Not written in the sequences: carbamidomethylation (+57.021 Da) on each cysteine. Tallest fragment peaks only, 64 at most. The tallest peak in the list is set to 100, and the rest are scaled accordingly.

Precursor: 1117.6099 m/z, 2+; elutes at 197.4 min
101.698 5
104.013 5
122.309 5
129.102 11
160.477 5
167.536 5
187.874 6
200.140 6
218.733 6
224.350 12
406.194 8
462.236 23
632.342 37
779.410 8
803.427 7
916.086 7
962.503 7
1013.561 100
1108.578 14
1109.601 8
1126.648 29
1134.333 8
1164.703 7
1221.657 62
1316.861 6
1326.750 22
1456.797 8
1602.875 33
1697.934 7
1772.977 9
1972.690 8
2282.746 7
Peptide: AKFDGIFESLLPINGLLSGDK (99%)
Chemical formula: C103H164N24O31; Calculated mass: 2233.1994 Da; Precursor mass error: +2.6 ppm; Intensity explained: 65%; Protein: Epidermal growth factor receptor substrate 15-like 1 (EPS15L1, Q9UBC2); Measured neutral mass: 2233.205 Da; Order taken from the database: A1-K2, F3-D4, G5-I6, E8-L10, P12-I13, N14-L17, S18-K21
Labelled peaks:
y10: 1013.56
b11: 1221.66
b6: 632.34
y11: 1126.65
b4: 462.24
b10: 1108.58
y1-H2O: 129.10
y17: 1772.98
y4: 406.19
b7: 779.41
y8: 803.43
b16-H2O: 1697.93
b2: 200.14

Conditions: Biological source: Homo sapiens. Protease used: trypsin. Ion dissociation was performed by HCD.